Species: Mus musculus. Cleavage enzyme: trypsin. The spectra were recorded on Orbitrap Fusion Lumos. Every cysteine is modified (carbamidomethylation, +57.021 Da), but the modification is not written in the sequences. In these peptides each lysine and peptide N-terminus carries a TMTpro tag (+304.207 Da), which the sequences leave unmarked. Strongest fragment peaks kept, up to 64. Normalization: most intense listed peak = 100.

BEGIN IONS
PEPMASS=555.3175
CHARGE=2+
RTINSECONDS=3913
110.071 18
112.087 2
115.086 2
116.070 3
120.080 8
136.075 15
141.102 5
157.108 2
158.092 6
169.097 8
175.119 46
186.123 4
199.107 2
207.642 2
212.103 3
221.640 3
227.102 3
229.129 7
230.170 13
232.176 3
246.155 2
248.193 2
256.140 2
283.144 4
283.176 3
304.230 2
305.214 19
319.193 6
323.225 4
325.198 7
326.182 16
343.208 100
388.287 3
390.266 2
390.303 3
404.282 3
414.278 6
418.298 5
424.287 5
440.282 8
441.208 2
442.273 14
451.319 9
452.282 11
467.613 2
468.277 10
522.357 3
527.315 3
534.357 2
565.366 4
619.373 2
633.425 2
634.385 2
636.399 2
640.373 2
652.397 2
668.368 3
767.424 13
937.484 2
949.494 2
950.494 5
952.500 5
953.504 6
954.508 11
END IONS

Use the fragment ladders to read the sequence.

The precursor at m/z 555.3175 with charge 2+ has a neutral mass of 1108.620 Da.

Beginning at water plus a proton (19.018), read the y ions from the C-terminus:
y1 175.119: +156.101 = R
y2 246.155: +71.036 = A
y3 343.208: +97.053 = P
The whole peptide (MH+) lies 766.42 above the last y ion, matching a gap that this step does not resolve

b series | from N-terminus | start H+ (1.007):
b1 452.282: +451.275 = F with the terminal +304.21
b2 565.366: +113.084 = L/I
b3 652.397: +87.031 = S
b4 767.424: +115.027 = D
The gap from the last b ion to the whole peptide (MH+, less water) is 324.19, which corresponds to a gap that this step does not resolve

Calculated mass 1108.620 Da; matched peptide FLSDPAR. The steps do not tell L from I, so the letters chosen there are not shown by the ladders.

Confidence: 0.98
Assignments:
- Imm-R-NH3, 112.087
- Imm-F, 120.080
- int. PA-CO, 141.102
- y1-H2O, 157.108
- y1-NH3, 158.092
- int. PA, 169.097
- y1, 175.119
- y2-NH3, 229.129
- y2, 246.155
- tag ion, 305.214
- y3-H2O, 325.198
- y3-NH3, 326.182
- y3, 343.208
- a1, 424.287
- y4-NH3, 441.208
- b1, 452.282
- b2, 565.366
- b3-H2O, 634.385
- b3, 652.397
- b4, 767.424